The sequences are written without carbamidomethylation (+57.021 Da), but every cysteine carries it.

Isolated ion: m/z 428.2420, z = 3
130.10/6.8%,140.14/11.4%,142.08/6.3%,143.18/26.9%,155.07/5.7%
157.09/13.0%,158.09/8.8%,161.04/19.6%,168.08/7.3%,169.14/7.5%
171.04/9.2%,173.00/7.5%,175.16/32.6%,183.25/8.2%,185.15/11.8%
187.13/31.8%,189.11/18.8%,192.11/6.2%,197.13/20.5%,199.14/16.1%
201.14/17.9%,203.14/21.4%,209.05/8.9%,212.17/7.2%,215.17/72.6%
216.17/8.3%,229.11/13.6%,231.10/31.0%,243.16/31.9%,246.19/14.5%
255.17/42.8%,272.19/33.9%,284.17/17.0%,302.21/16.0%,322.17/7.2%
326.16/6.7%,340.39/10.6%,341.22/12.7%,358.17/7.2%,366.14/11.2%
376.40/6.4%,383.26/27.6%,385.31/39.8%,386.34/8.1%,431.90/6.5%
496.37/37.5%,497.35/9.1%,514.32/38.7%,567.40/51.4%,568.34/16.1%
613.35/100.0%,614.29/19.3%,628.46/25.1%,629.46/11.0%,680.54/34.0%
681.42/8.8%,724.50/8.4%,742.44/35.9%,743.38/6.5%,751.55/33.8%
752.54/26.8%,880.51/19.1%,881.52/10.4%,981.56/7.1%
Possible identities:
1. STLTEALALHAR 99%
Molecular formula: C55H95N17O18; Monoisotopic mass: 1281.7041 Da; Intensity explained: 38%; Source protein: Peptide chain release factor 3 (prfC, I7F834); Position in protein: 51-62; Species: Mycolicibacterium smegmatis; Observed mass: 1281.704 Da; Residues whose order the peaks leave open: S1-T2
Explained peaks: 157.09 y1-H2O, 171.04 b2-H2O, 175.16 y1, 189.11 b2, 192.11 y3 2+, 246.19 y2, 284.17 b3-H2O or y5 2+, 302.21 b3 or b6 2+, 376.40 y7 2+, 383.26 y3, 385.31 b4-H2O or b8-H2O 2+, 431.90 y8-H2O 2+, 496.37 y4, 497.35 y4 13C, 514.32 b5-H2O, 567.40 y5, 568.34 y5 13C, 680.54 y6, 681.42 y6 13C, 751.55 y7, 880.51 y8, 881.52 y8 13C, 981.56 y9

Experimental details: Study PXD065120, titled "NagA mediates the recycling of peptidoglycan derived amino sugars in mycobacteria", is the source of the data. Source species: Mycolicibacterium smegmatis. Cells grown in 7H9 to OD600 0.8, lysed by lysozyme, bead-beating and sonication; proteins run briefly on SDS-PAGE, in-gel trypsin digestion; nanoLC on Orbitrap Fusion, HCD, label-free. Conditions of this sample: material: whole cells; medium: Middlebrook 7H9; time: mid-exponential phase (OD600 0.8); genotype: wild type. Proteolytic enzyme: trypsin. The mass spectrometer used for acquisition was Orbitrap Fusion. Low-resolution MS/MS; allow 0.5 m/z on fragment masses.